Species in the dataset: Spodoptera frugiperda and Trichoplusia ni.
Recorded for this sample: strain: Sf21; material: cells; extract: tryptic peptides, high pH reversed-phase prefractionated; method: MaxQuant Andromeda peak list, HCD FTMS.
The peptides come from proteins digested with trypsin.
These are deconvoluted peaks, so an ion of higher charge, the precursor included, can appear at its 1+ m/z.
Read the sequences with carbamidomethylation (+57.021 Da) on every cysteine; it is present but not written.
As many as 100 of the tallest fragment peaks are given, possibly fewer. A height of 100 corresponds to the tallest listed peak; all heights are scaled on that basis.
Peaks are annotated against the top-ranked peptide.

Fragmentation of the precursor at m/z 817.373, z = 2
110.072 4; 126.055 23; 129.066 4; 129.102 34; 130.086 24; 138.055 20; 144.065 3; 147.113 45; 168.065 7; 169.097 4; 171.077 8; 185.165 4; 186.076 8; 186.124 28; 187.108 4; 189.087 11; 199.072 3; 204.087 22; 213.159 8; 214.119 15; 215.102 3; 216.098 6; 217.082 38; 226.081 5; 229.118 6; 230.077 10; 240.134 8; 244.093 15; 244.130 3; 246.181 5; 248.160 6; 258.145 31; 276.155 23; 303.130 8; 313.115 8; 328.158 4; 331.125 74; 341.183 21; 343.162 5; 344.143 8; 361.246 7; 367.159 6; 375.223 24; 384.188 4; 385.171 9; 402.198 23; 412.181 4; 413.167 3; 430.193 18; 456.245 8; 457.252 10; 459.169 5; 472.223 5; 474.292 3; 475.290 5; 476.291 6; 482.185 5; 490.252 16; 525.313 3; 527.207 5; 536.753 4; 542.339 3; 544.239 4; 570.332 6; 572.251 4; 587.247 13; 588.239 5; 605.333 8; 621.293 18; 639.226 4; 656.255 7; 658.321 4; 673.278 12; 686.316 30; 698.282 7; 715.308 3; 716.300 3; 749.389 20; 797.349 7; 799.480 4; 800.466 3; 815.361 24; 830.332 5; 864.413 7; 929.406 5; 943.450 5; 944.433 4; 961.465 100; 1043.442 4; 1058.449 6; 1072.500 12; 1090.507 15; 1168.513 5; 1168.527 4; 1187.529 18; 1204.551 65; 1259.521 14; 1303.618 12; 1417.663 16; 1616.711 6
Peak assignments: y1 +K 147.11, y2 +E 276.16, y3 +V 375.22, y4 +D 490.25, y5 +M 621.29, y6 +K 749.39, y7 +D 864.41, y8 +P 961.47, y9 +E 1090.51, y10 +N 1204.55, y11 +V 1303.62, y12 +N 1417.66, b2 +TD 217.08, b3 +N 331.13, b4 +V 430.19, b5 +N 544.24, b6 +E 673.28, b11 1259.52, y1-H2O 129.10, y1-NH3 130.09, y2-H2O 258.15, y8-H2O 943.45, y8-NH3 944.43, y9-H2O 1072.50, y9-H2O++ 536.75, y10-NH3 1187.53, b2-H2O 199.07, b3-H2O 313.12, b4-H2O 412.18, b4-NH3 413.17, b5-NH3 527.21, b6-NH3 656.26, a2 189.09, a3 303.13, a4 402.20, int(NV-CO) 186.12, int(DV-CO) 187.11, int(NV) 214.12, int(DV) 215.10, int(NE-CO) 216.10, int(NE-H2O) 226.08, int(VE) 229.12, int(DN) 230.08, int(NE) 244.09, int(DK) 244.13, int(PDK) 341.18, int(VNE) 343.16, int(DVE) 344.14, int(PDKM) 472.22, int(PDKMD) 587.25, int(PDKMDV) 686.32
Peptide: TDNVNEPDKMDVEK
Confidence in the match: very strong
Modified residues: none | Chemical formula: C66H108N18O28S | Intensity explained: 73% | Bonds covered: 12 of 13 | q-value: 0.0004 | From protein: E3 ubiquitin-protein ligase UBR7 (LOC118265343, A0A9R0CYQ5) | Residues: 280-293 | Stretches of unproven order: T1-D2